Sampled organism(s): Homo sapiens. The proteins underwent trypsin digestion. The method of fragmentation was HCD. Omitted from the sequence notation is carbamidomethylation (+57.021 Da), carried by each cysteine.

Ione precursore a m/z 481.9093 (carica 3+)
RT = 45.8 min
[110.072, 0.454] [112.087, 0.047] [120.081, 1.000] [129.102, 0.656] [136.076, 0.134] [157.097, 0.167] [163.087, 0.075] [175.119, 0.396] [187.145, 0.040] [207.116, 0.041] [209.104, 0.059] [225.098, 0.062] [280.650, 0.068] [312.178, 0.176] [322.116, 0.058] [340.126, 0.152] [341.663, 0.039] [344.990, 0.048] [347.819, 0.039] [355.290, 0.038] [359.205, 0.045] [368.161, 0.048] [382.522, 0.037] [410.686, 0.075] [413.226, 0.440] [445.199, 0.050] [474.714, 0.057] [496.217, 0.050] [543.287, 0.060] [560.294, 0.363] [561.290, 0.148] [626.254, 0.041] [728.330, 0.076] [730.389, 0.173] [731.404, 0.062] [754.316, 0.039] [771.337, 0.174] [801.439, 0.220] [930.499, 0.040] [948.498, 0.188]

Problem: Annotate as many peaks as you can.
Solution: y1 +R 175.12, y2 +H 312.18, y3 +T 413.23, y3++ 207.12, y4 +F 560.29, y4++ 280.65, y6 +GL 730.39, y7 +A 801.44, y8 +F 948.50, y9++ +H 543.29, b1 +[Carbamyl]-L 157.10, b4 +DSH 496.22, b7 +FAG 771.34, y8-H2O 930.50, a1 129.10, int. SH 225.10, int. DSH-H2O 322.12, int. DSH 340.13, immonium H 110.07, immonium R-NH3 112.09, immonium F 120.08

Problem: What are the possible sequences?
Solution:
1. [Carbamyl]-LDSHFAGLFTHR [99%]

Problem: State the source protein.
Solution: E3 ubiquitin-protein ligase TRIM47 (TRIM47, Q96LD4), residues 597 to 608.

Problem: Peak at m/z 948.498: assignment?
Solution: What appears at m/z 948.498 is y8, namely the last 8 residues (FAGLFTHR), charge 1+.

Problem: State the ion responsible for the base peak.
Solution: The ion immonium F accounts for m/z 120.081: the immonium ion of phenylalanine.

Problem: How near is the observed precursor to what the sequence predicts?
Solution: Calc. m/z 481.9091, error +0.4 ppm.